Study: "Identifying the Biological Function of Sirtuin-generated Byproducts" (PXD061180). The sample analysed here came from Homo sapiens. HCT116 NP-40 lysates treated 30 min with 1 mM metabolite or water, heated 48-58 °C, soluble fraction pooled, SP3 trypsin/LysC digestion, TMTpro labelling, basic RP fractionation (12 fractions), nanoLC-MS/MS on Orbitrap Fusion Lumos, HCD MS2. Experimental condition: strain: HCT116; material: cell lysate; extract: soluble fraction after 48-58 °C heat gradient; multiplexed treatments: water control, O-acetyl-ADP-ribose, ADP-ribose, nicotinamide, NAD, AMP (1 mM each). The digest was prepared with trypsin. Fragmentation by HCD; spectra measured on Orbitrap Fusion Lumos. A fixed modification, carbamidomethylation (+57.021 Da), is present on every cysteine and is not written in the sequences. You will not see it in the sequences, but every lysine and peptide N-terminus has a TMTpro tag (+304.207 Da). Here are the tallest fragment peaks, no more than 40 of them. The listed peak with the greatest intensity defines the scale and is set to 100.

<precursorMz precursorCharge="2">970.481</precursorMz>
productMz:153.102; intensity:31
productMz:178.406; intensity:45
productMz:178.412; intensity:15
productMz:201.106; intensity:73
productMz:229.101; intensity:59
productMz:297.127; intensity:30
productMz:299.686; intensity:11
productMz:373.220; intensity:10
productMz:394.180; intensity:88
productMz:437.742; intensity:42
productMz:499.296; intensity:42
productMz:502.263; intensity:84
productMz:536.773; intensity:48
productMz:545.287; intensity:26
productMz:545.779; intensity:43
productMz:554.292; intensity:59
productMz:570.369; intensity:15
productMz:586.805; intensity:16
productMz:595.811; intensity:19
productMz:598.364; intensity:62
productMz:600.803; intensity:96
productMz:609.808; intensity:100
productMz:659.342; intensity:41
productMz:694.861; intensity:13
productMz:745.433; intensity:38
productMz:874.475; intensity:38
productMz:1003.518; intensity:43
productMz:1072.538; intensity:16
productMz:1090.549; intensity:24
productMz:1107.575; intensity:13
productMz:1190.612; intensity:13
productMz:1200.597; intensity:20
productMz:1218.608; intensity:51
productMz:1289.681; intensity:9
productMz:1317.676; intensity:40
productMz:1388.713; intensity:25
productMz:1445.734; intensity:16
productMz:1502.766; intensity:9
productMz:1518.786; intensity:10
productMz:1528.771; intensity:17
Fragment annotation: 297.13: y2 +MF; 394.18: y3 +P; 499.30: b2 +GH; 598.36: b3 +V; 745.43: b4 +F; 874.48: b5 +E; 1003.52: b6 +E; 1090.55: b7 +S; 545.78: b7^2+; 1218.61: b8 +Q; 609.81: b8^2+; 1317.68: b9 +V; 659.34: b9^2+; 1388.71: b10 +A; 694.86: b10^2+; 1445.73: b11 +G; 1072.54: b7-18; 536.77: b7-18^2+; 1200.60: b8-18; 600.80: b8-18^2+; 1528.77: b12-18; 570.37: a3; 1190.61: a8; 1289.68: a9; 201.11: internal PM-28; 229.10: internal PM
Proposed peptide: GHVFEESQVAGTPMF (99%)
Mods: only the fixed ones; Elemental formula: C81[13C]7H131N19[15N]2O26S; Monoisotopic mass: 1938.9470 Da; Explained intensity: 73%; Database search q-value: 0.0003; Peptide ends: one end was not made by the enzyme